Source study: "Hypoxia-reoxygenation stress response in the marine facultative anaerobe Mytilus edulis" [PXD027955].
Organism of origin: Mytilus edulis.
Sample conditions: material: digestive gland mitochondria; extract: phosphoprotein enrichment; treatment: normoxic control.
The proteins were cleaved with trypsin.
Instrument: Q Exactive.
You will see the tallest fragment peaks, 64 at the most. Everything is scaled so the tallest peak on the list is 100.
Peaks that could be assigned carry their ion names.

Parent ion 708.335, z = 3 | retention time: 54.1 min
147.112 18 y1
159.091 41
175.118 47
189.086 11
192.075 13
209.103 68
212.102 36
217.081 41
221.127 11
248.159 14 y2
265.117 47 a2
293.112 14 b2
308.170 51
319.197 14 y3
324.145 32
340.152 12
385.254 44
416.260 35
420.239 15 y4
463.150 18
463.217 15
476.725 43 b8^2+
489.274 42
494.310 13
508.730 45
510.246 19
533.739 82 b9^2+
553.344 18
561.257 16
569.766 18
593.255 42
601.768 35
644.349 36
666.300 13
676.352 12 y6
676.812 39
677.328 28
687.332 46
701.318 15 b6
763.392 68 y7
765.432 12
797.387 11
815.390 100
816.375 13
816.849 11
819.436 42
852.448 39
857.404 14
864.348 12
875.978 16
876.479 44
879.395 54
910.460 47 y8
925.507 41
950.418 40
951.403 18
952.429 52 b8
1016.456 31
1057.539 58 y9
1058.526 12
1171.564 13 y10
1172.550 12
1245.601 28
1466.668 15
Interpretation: YEGHTLNHNFFSQQTATK, 99%
Modifications: none; Molecular formula: C94H135N27O30; Calculated mass: 2121.9868 Da; Explained intensity: 26%; Cleavages seen: 11 of 17; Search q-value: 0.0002; Precursor neutral mass: 2121.983 Da; Residues whose order the peaks leave open: Y1-E2, G3-L6, N7-H8